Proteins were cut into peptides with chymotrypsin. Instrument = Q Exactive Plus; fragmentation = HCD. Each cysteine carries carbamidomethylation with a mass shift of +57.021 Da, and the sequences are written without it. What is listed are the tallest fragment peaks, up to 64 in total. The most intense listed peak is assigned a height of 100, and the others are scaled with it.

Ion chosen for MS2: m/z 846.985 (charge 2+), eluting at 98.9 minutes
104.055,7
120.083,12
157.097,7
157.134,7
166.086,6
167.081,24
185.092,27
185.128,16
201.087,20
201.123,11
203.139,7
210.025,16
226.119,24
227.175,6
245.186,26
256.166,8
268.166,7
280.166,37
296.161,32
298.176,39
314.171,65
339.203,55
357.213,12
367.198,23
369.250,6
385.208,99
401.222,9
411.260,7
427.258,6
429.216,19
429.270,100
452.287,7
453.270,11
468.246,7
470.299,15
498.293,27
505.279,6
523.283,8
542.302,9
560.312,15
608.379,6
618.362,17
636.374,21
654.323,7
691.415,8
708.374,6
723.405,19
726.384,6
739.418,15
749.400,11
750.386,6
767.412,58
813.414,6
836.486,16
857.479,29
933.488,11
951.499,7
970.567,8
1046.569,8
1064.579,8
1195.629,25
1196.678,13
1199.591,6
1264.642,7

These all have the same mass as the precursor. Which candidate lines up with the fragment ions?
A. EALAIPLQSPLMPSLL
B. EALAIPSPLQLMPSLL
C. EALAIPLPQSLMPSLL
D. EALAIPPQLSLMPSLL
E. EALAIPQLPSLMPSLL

EALAIPQLPSLMPSLL (E).

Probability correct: 0.99
Peak identities:
y2	245.186
y4	429.270
y5	560.312
y8	857.479
y9	970.567
b2	201.087
b3	314.171
b4	385.208
b5	498.293
b7	723.405
b8	836.486
y2-18	227.175
y4-18	411.260
y5-18	542.302
b3-18	296.161
b4-18	367.198
a4	357.213
a5	470.299
PS-28 internal	157.097
AL-28 internal	157.134
PS-18 internal	167.081
PS internal	185.092
AL internal	185.128
SL internal	201.123
PQ internal	226.119
ALA internal	256.166
LPS-18 internal	280.166
LPS internal	298.176
IPQ internal	339.203
ALAI internal	369.250
PSLM internal	429.216
IPQL internal	452.287
PQLPSL internal	636.374
imm. M	104.055